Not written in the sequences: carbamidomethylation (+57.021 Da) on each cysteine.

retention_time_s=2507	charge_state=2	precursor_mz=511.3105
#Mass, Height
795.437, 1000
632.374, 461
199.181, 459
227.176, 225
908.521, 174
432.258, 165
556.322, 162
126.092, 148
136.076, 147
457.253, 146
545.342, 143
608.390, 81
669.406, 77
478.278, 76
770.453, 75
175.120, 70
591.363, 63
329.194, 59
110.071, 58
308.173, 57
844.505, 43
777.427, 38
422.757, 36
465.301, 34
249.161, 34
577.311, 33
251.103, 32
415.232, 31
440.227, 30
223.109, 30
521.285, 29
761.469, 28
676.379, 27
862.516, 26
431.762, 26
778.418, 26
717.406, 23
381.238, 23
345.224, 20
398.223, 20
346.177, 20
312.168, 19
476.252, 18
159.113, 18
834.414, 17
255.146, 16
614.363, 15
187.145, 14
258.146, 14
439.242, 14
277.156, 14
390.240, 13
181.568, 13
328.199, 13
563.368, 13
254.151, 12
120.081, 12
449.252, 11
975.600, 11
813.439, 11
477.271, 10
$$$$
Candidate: ILYSISK(ac)R
P(correct): 90%
Chemical formula: C47H80N12O13
Theoretical neutral mass: 1020.5968 Da
Mass error: +9.5 ppm
Explained intensity: 70%
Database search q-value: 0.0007
Protein's organism: Saccharomyces cerevisiae
Fragment ions: 175.120: y1 +R; 345.224: y2 +K(ac); 432.258: y3 +S; 545.342: y4 +I; 632.374: y5 +S; 795.437: y6 +Y; 398.223: y6++; 908.521: y7 +L; 227.176: b2 +IL; 390.240: b3 +Y; 477.271: b4 +S; 328.199: y2-NH3; 415.232: y3-NH3; 614.363: y5-H2O; 777.427: y6-H2O; 778.418: y6-NH3; 199.181: a2; 223.109: internal YS-CO; 249.161: internal LY-CO; 251.103: internal YS; 258.146: internal SK(ac); 277.156: internal LY; 126.092: imm. K(ac)-NH3; 136.076: imm. Y

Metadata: Species sampled: Saccharomyces cerevisiae. Sample details: material: cells; medium: medium lacking leucine and uracil. Protease for the digest: trypsin. Spectra were acquired by HCD fragmentation; the instrument was Orbitrap Eclipse.